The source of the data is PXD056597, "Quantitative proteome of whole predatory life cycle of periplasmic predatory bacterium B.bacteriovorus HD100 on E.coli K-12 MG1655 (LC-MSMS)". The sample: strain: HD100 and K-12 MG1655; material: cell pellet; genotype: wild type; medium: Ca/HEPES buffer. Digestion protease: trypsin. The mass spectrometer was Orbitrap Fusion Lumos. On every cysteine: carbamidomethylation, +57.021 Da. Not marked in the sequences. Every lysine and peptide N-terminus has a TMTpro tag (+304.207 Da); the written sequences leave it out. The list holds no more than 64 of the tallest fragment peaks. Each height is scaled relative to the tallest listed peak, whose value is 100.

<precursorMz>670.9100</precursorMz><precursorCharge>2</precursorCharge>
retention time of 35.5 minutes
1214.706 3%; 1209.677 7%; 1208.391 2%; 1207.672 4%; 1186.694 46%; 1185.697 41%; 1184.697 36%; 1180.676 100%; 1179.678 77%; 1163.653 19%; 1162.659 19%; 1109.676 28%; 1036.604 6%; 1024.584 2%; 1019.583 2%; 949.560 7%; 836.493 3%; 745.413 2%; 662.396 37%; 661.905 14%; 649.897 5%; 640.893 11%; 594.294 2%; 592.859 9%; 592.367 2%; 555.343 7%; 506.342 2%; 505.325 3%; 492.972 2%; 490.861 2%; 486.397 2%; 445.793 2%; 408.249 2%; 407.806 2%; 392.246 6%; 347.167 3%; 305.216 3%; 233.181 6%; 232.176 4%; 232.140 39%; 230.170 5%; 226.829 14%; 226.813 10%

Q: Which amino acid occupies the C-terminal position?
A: Arginine, written R.

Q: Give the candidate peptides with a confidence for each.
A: SLGKDGR (highly likely)

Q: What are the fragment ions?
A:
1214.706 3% [unknown]; 1209.677 7% [unknown]; 1208.391 2% [unknown]; 1207.672 4% [unknown]; 1186.694 46% [unknown]; 1185.697 41% [unknown]; 1184.697 36% [unknown]; 1180.676 100% [unknown]; 1179.678 77% [unknown]; 1163.653 19% [unknown]; 1162.659 19% [unknown]; 1109.676 28% [b5]; 1036.604 6% [unknown]; 1024.584 2% [unknown]; 1019.583 2% [unknown]; 949.560 7% [y6]; 836.493 3% [y5]; 745.413 2% [unknown]; 662.396 37% [p-NH3^2+]; 661.905 14% [p-H2O^2+]; 649.897 5% [unknown]; 640.893 11% [unknown]; 594.294 2% [unknown]; 592.859 9% [unknown]; 592.367 2% [unknown]; 555.343 7% [b5^2+]; 506.342 2% [unknown]; 505.325 3% [b2]; 492.972 2% [unknown]; 490.861 2% [unknown]; 486.397 2% [unknown]; 445.793 2% [unknown]; 408.249 2% [unknown]; 407.806 2% [unknown]; 392.246 6% [b1]; 347.167 3% [y3]; 305.216 3% [whole tag]; 233.181 6% [unknown]; 232.176 4% [unknown]; 232.140 39% [y2]; 230.170 5% [unknown]; 226.829 14% [unknown]; 226.813 10% [unknown]

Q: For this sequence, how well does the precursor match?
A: The calculated m/z comes out at 670.9107, for an error of -1.1 ppm.

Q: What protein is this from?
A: Type II secretion system core protein G (Bd1591, Q6MMN5), residues 114 to 120.

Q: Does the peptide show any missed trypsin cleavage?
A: 1: after K4.

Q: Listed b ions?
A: b1, b2 and b5.